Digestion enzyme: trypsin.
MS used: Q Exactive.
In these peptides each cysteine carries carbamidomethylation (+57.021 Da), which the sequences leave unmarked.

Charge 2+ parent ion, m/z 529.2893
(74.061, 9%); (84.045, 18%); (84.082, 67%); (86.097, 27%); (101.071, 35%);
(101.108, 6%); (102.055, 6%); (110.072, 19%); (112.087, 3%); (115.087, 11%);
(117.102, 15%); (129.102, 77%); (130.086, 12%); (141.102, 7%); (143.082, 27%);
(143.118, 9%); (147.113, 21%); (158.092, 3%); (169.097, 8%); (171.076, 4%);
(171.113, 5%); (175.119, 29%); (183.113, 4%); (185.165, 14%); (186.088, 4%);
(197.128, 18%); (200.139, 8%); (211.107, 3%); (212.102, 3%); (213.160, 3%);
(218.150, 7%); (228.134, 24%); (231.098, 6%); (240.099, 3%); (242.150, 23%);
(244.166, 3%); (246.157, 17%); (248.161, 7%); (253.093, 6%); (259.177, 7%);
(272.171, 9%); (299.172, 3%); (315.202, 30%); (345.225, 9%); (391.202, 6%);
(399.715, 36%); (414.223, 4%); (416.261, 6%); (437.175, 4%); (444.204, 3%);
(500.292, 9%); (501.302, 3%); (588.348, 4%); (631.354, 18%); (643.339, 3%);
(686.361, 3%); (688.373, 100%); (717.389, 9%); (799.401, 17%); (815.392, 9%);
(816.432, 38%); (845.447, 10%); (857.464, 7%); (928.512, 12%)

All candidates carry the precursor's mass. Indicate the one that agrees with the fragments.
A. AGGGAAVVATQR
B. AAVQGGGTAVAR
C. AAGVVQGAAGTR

(B)

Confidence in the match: very high
Peak labels:
74.061: T immonium
84.045: Q-NH3 immonium
101.071: Q immonium
112.087: R-NH3 immonium
115.087: a2
143.082: b2
158.092: y1-NH3
175.119: y1
242.150: b3
246.157: y2
299.172: int. AVQ
345.225: y3
399.715: y9-H2O²⁺
416.261: y4
631.354: y7
688.373: y8
799.401: y9-NH3
816.432: y9